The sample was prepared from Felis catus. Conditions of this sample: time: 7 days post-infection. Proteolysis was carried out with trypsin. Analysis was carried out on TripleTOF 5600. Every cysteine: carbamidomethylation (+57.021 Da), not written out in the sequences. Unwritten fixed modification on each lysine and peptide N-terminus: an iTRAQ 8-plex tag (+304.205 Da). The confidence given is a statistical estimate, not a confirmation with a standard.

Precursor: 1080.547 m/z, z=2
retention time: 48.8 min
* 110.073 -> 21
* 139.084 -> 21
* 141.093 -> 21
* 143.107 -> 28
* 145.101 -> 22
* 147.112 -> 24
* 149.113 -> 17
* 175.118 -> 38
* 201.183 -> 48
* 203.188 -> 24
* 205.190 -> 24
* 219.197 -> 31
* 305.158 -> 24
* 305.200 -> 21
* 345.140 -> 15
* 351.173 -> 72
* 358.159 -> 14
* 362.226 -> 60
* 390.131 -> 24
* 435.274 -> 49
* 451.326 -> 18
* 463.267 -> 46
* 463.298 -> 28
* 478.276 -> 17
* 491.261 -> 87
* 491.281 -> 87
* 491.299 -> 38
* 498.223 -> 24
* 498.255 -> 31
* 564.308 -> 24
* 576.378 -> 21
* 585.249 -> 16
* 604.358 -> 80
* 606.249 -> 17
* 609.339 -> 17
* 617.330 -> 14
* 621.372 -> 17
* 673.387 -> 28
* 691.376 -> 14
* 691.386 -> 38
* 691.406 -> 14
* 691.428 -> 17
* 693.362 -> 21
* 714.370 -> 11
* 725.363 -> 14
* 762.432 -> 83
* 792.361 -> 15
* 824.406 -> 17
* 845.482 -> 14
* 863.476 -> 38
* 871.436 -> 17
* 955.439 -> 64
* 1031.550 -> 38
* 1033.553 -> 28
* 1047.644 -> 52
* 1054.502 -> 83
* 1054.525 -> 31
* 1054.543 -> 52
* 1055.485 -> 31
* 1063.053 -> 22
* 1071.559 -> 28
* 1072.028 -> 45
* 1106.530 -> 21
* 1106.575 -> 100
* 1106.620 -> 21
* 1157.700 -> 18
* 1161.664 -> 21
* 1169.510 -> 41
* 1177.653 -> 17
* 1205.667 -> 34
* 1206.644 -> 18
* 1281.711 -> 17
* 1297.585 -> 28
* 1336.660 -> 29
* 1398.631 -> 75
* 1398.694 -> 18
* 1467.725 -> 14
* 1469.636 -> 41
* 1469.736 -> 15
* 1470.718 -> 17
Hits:
1. GEISATQDVMMEEIFR: almost certain
Modified residues: only the fixed ones
Calculated monoisotopic mass: 2159.0545 Da
Matched intensity: 42%
Backbone bonds with an ion: 13 of 15
Protein: Bleomycin hydrolase (BLMH, A0ABI8A9U7)
Residues: 203-218
Species: Felis catus
Precursor neutral mass: 2159.079 Da
Order taken from the database: G1-E2, I14-F15
Identified fragments: 175.118 -> y_1; 435.274 -> y_3; 564.308 -> y_4; 693.362 -> y_5; 824.406 -> y_6; 955.439 -> y_7; 1054.502 -> y_8; 1169.510 -> y_9; 1297.585 -> y_10; 1398.631 -> y_11; 491.281 -> b_2; 604.358 -> b_3; 691.386 -> b_4; 762.432 -> b_5; 863.476 -> b_6; 1106.575 -> b_8; 1336.660 -> b_10; 1467.725 -> b_11; 305.158 -> y_2-NH3; 673.387 -> b_4-H2O; 845.482 -> b_6-H2O; 1072.028 -> prec-NH3^2+; 345.140 -> int TQD; 390.131 -> int MEE